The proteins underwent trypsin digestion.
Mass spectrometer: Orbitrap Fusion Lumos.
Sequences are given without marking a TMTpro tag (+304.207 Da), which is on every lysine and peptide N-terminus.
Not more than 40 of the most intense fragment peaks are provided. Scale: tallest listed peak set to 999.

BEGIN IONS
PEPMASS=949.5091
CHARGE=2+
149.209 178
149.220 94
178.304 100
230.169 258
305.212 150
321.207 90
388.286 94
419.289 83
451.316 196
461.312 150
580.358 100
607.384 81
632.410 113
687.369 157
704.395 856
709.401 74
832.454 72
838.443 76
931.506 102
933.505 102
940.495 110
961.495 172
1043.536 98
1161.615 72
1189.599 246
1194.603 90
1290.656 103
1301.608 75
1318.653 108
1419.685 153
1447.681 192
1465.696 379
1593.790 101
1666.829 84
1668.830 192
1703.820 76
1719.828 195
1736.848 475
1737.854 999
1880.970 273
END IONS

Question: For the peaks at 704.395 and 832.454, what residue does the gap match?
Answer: The gap is 128.059, which matches glutamine (Q), residue mass 128.059.

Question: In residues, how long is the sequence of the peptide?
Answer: Residues: 10.

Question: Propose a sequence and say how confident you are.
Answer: RQDQEVEEEK (very strong)

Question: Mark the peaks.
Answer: 305.21: tag ion; 451.32: y1; 461.31: b1; 580.36: y2; 687.37: b3-NH3; 704.40: b3; 709.40: y3; 832.45: b4; 838.44: y4; 933.51: a5; 940.50: prec-H2O++; 961.50: b5; 1043.54: b6-NH3; 1161.62: a7; 1189.60: b7; 1194.60: y7; 1290.66: a8; 1301.61: b8-NH3; 1318.65: b8; 1419.69: y9-H2O; 1447.68: b9

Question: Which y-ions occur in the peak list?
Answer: y1, y2, y3, y4 and y7.

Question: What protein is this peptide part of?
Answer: Tubulin-specific chaperone C (Tbcc, Q8VCN9), residues 46 to 55.

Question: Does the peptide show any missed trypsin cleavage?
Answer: 1 left uncut: after R1.